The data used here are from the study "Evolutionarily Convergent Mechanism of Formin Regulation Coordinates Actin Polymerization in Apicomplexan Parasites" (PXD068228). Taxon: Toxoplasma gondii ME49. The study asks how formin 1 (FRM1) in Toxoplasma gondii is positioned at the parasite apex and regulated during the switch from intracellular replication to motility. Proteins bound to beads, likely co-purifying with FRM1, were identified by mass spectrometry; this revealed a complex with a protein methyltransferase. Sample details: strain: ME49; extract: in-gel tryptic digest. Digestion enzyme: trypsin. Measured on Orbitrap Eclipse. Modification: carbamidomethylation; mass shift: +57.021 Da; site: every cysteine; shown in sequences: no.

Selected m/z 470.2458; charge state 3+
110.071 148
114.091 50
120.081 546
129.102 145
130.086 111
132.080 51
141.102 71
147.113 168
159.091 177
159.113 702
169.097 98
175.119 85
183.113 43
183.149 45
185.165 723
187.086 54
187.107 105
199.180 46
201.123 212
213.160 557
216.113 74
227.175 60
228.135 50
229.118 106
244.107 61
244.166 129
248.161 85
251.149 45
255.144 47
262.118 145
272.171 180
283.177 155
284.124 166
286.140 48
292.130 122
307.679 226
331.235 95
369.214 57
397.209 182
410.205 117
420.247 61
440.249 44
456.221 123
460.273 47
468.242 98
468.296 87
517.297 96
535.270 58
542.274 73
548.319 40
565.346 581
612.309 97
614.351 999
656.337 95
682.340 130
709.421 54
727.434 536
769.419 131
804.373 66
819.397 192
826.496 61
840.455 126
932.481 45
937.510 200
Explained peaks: 147.113 -> y1, 456.221 -> y4, 656.337 -> y6, 769.419 -> y7, 840.455 -> y8, 937.510 -> y9, 229.118 -> b2, 286.140 -> b3, 129.102 -> y1-H2O, 130.086 -> y1-NH3, 201.123 -> a2, 110.071 -> imm H, 159.091 -> imm W
Leading candidate: VEGWPALSLHGDK
Conf.: 99%
PTMs: none
Explained intensity: 17%
Bonds covered: 8 of 12
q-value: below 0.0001
Species: Toxoplasma gondii
Order not shown by the fragments: V1-E2, S8-L9, H10-D12
Probable co-eluting peptide: LVLPGELAK, charge 2, m/z 470.30; its peaks: 213.160 -> b2, 331.235 -> y3, 460.273 -> y4, 517.297 -> y5, 614.351 -> y6, 727.434 -> y7